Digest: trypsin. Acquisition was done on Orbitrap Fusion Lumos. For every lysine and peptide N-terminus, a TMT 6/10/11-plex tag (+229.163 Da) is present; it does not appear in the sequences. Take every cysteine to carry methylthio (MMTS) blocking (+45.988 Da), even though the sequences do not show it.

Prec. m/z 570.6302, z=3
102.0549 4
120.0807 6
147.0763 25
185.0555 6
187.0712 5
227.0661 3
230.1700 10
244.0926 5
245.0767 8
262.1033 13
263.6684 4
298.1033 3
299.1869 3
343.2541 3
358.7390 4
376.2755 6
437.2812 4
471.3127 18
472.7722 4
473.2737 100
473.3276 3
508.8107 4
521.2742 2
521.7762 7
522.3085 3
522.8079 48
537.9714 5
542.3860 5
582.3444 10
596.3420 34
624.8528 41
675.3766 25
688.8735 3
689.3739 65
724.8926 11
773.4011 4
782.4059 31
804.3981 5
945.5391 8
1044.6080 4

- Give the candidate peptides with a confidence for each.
  KQ[Deamidated]NDVFGEADQ
P(correct): 90%
Other contenders: KQN[Deamidated]DVFGEADQ (10%)
These differ only in where the modification sits.

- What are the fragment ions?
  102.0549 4 immonium E
120.0807 6 immonium F
147.0763 25 y1
185.0555 6 ?
187.0712 5 int. GE
227.0661 3 ?
230.1700 10 intact tag
244.0926 5 y2-H2O
245.0767 8 y2-NH3
262.1033 13 y2
263.6684 4 ?
298.1033 3 ?
299.1869 3 ?
343.2541 3 ?
358.7390 4 b2^2+
376.2755 6 ?
437.2812 4 ?
471.3127 18 ?
472.7722 4 ?
473.2737 100 b4^2+
473.3276 3 ?
508.8107 4 ?
521.2742 2 ?
521.7762 7 ?
522.3085 3 ?
522.8079 48 b5^2+
537.9714 5 ?
542.3860 5 ?
582.3444 10 ?
596.3420 34 b6^2+
624.8528 41 b7^2+
675.3766 25 ?
688.8735 3 ?
689.3739 65 b8^2+
724.8926 11 b9^2+
773.4011 4 b10-H2O^2+
782.4059 31 b10^2+
804.3981 5 ?
945.5391 8 b4
1044.6080 4 b5

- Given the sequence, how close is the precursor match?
  theoretical_mz=570.6297; error=+0.8 ppm.

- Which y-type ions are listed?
  y1 and y2.

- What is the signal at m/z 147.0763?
  The ion observed at m/z 147.0763 is y1. It represents the last residue (Q), charge 1+.